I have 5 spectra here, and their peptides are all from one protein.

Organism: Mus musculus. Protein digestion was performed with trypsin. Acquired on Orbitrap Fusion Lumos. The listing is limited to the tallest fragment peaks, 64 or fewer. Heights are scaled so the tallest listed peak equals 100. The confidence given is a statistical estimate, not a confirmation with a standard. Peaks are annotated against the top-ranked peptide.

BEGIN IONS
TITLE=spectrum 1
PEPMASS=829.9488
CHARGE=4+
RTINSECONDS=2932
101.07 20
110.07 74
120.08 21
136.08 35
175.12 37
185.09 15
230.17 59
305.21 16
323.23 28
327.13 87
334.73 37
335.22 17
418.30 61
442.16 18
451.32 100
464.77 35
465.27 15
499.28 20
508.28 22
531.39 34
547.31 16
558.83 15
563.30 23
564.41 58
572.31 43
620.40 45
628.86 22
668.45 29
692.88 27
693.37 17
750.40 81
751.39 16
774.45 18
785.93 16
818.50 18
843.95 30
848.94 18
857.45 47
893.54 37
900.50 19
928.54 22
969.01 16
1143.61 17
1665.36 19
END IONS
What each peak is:
- immonium Q, 101.07
- immonium H, 110.07
- intact tag, 305.21
- int(DPGG), 327.13
- b3 2+, 334.73
- b1, 418.30
- y1, 451.32
- b5 2+, 464.77
- b6-H2O 2+, 499.28
- b6 2+, 508.28
- b2, 531.39
- b7-H2O 2+, 563.30
- y2, 564.41
- b7 2+, 572.31
- b8 2+, 628.86
- b3, 668.45
- b9 2+, 692.88
- b10 2+, 750.40
- b12-NH3 2+, 848.94
- b12 2+, 857.45
- y5, 893.54
- y15-H2O 2+, 900.50
- b5, 928.54
- b7, 1143.61
Matches:
1. [TMTpro]-LLHMESQLQDVDPGGDLATVNSQLK[TMTpro] [near certain, 99%]

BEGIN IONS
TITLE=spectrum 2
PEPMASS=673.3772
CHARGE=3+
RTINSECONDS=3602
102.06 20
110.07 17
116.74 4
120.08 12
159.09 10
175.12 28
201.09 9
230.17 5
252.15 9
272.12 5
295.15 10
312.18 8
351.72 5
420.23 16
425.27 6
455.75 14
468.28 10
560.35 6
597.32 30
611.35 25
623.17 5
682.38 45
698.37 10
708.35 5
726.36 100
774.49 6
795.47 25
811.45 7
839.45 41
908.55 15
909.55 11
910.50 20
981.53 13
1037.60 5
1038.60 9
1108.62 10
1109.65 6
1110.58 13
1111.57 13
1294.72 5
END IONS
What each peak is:
- immonium E, 102.06
- immonium H, 110.07
- immonium W, 159.09
- y1, 175.12
- int(AE), 201.09
- int(AAE), 272.12
- y2-NH3, 295.15
- y2, 312.18
- y3, 425.27
- b1, 468.28
- b2, 597.32
- y4, 611.35
- y5, 682.38
- a3, 698.37
- b3-H2O, 708.35
- b3, 726.36
- y6, 795.47
- a4, 811.45
- b4, 839.45
- y7, 908.55
- b5, 910.50
- b6, 981.53
- y8, 1037.60
- y9, 1108.62
- b7, 1110.58
Matches:
1. [TMTpro]-YEELAAELLAWIHR [near certain, 99%]

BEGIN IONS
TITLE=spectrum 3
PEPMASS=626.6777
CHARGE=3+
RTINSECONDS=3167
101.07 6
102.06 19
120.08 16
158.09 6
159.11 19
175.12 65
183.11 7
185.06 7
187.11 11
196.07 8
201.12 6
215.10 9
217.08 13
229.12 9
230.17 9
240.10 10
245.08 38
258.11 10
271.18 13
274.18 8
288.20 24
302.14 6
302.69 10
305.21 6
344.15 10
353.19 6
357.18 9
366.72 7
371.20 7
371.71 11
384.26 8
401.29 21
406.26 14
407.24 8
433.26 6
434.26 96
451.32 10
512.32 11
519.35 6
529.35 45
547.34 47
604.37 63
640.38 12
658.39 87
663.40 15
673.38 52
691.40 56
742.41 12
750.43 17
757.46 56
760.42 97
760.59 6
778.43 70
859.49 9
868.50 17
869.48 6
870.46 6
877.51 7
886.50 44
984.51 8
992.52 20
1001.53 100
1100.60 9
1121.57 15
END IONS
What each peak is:
- immonium Q, 101.07
- immonium E, 102.06
- y1-NH3, 158.09
- int(SV-CO), 159.11
- y1, 175.12
- int(SV), 187.11
- int(EV-CO), 201.12
- int(VD), 215.10
- int(DE-CO), 217.08
- int(EV), 229.12
- int(EQ-H2O), 240.10
- int(DE), 245.08
- int(EQ), 258.11
- y2-NH3, 271.18
- y2, 288.20
- int(SVD), 302.14
- intact tag, 305.21
- int(VDE), 344.15
- int(EQL-H2O), 353.19
- int(VEQ), 357.18
- int(EQL), 371.20
- y3-NH3, 384.26
- y3, 401.29
- a1, 406.26
- b1, 434.26
- y4-NH3, 512.32
- a2, 519.35
- y4, 529.35
- b2, 547.34
- b3, 604.37
- y5-H2O, 640.38
- y5, 658.39
- a4, 663.40
- b4-H2O, 673.38
- b4, 691.40
- a5, 750.43
- y6, 757.46
- b5-H2O, 760.42
- b5, 778.43
- b6-H2O, 859.49
- y7-NH3, 869.48
- b6, 877.51
- y7, 886.50
- b7, 992.52
- y8, 1001.53
- y9, 1100.60
- b8, 1121.57
Matches:
1. [TMTpro]-ELGSSVDEVEQLIR [near certain, 99%]

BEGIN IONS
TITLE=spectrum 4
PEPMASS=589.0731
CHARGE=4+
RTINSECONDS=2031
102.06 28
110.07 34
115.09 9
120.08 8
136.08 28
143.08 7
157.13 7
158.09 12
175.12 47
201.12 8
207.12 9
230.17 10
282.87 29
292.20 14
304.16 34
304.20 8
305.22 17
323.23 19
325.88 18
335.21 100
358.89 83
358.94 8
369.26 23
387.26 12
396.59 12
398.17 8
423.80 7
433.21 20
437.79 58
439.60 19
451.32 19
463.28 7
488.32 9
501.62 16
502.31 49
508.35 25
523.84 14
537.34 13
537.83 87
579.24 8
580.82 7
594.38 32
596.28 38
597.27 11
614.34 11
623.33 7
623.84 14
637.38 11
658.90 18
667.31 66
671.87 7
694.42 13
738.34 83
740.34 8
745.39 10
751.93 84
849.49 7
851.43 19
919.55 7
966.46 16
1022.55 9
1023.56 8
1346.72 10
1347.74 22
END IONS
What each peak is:
- immonium E, 102.06
- immonium H, 110.07
- int(AA-CO), 115.09
- immonium Y, 136.08
- int(AA), 143.08
- y1-NH3, 158.09
- y1, 175.12
- b2 3+, 292.20
- y2, 304.16
- intact tag, 305.22
- b3 3+, 335.21
- b4 3+, 358.89
- b1 2+, 369.26
- b5 3+, 396.59
- y3, 433.21
- b2 2+, 437.79
- b6 3+, 439.60
- b7 3+, 463.28
- b8 3+, 501.62
- b3 2+, 502.31
- b4 2+, 537.83
- y4-NH3, 579.24
- b5 2+, 594.38
- y4, 596.28
- b6 2+, 658.90
- y5, 667.31
- b7 2+, 694.42
- y6, 738.34
- b8 2+, 751.93
- y7, 851.43
- y8, 966.46
Matches:
1. [TMTpro]-K[TMTpro]HEAIEADIAAYEER [near certain, 99%]

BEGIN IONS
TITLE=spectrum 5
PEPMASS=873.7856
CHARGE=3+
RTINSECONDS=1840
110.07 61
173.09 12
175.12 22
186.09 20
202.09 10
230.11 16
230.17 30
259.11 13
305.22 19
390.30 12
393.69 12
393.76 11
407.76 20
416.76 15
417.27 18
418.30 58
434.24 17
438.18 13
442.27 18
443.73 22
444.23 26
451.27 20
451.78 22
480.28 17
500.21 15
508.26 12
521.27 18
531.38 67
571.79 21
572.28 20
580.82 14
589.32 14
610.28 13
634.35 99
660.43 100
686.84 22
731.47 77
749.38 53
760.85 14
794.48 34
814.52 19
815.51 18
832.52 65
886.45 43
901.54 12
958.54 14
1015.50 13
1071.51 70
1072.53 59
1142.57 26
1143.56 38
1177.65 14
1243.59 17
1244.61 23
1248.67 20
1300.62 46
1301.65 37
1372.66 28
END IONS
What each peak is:
- immonium H, 110.07
- int(AT), 173.09
- y1, 175.12
- int(GGA), 186.09
- int(GSG), 202.09
- int(AGT), 230.11
- int(GSGG), 259.11
- intact tag, 305.22
- a1, 390.30
- b1, 418.30
- y4, 434.24
- y8 2+, 443.73
- y5, 521.27
- b2, 531.38
- y12 2+, 571.79
- y6, 634.35
- b3, 660.43
- b4, 731.47
- y7, 749.38
- b5-H2O, 814.52
- b5, 832.52
- y8, 886.45
- b6-H2O, 901.54
- b7-H2O, 958.54
- y11, 1071.51
- y12, 1142.57
- b10, 1177.65
- y13, 1243.59
- b11, 1248.67
- y14, 1300.62
Matches:
1. [TMTpro]-LLEATSGSGGAAGTAGGAHDLSSTAR [near certain, 99%]

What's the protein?
Spectrin beta chain (Sptbn4, Q8VIE5).